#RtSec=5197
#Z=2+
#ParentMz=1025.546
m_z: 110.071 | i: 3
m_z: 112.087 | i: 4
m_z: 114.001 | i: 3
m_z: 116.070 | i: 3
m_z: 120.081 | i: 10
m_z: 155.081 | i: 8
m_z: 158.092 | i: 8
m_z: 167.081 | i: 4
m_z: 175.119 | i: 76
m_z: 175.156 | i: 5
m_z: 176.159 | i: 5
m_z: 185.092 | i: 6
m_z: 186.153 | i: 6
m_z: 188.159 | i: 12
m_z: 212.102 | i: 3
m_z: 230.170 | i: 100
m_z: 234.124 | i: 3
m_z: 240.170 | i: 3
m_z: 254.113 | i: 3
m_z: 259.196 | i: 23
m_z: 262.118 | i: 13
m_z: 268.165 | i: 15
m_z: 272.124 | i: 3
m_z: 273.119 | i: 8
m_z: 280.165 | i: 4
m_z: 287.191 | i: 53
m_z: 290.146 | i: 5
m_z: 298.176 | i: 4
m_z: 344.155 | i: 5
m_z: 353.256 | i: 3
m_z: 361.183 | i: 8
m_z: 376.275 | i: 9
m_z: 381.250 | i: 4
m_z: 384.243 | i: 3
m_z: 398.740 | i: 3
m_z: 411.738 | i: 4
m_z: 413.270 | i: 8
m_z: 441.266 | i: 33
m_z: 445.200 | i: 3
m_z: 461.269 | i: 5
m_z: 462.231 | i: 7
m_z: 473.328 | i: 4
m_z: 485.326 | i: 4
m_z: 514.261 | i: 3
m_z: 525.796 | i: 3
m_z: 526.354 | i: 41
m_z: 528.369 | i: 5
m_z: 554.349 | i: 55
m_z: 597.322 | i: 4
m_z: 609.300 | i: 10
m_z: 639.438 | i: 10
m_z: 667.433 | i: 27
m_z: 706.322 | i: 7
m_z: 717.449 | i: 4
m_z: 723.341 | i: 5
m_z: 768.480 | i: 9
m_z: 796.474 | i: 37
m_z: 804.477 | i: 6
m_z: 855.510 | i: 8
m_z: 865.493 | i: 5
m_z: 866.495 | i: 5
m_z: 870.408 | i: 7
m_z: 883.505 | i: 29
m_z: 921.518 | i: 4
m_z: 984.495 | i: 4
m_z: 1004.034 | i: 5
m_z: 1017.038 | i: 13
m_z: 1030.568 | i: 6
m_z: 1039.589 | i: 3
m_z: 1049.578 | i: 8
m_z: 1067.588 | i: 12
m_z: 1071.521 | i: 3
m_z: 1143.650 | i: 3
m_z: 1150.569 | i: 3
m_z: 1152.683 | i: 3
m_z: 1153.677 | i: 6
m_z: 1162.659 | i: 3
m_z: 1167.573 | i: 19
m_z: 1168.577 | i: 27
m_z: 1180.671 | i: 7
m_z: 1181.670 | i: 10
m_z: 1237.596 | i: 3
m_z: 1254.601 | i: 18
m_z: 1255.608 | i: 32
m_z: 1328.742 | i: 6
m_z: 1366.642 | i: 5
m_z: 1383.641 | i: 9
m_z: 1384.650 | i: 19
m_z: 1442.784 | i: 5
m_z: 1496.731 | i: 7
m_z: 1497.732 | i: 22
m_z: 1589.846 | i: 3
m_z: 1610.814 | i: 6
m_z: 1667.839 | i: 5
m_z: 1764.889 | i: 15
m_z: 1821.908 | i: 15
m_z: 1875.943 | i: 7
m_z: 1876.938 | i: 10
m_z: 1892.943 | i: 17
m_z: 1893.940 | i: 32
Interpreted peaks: y1 at 175.119 | y2 at 290.146 | y3 at 361.183 | y4 at 462.231 | y5 at 609.300 | y6 at 723.341 | y7 at 870.408 | y10 at 1167.573 | y11 at 1254.601 | y12 at 1383.641 | y13 at 1496.731 | b1 at 287.191 | b2 at 384.243 | b3 at 441.266 | b4 at 554.349 | b5 at 667.433 | b6 at 796.474 | b7 at 883.505 | b9 at 1067.588 | b10 at 1180.671 | b16 at 1875.943 | y1-NH3 at 158.092 | y2-NH3 at 273.119 | y3-NH3 at 344.155 | y4-NH3 at 445.200 | y6-NH3 at 706.322 | y11-NH3 at 1237.596 | b7-H2O at 865.493 | b9-H2O at 1049.578 | b10-H2O at 1162.659 | a1 at 259.196 | a3 at 413.270 | a4 at 526.354 | a5 at 639.438 | a6 at 768.480 | a7 at 855.510 | a9 at 1039.589 | a10 at 1152.683 | prec-NH3^2+ at 1017.038 | int. PG at 155.081 | int. SP-H2O at 167.081 | int. SP at 185.092 | int. FN-CO at 234.124 | int. SPS-H2O at 254.113 | int. FN at 262.118 | int. PGL at 268.165 | int. SPS at 272.124 | int. PSI-H2O at 280.165 | int. PSI at 298.176 | int. PGLL at 381.250 | int. PGLLES at 597.322 | imm(R-NH3) at 112.087 | imm(F) at 120.081 | cleaved tag at 230.170 | b7-H2O M+1 at 866.495 | y10 M+1 at 1168.577 | b10 M+1 at 1181.670 | b16 M+1 at 1876.938
Assignment: (tmt)-GPGLLESPSIFNFTADR (prob. 0.99)
Mods: a TMT 6/10/11-plex tag on the N-terminus
Chemical formula: C90[13C]4H145N22[15N]O28
Intensity explained: 73%
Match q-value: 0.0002

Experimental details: Species in the dataset: Homo sapiens and Mus musculus. Sample conditions: method: TMT isobaric labelling, high pH reversed-phase fractionation, nanoLC-MS/MS DDA; fraction: fraction 3. Enzyme used for proteolysis: trypsin. Fragmentation | HCD.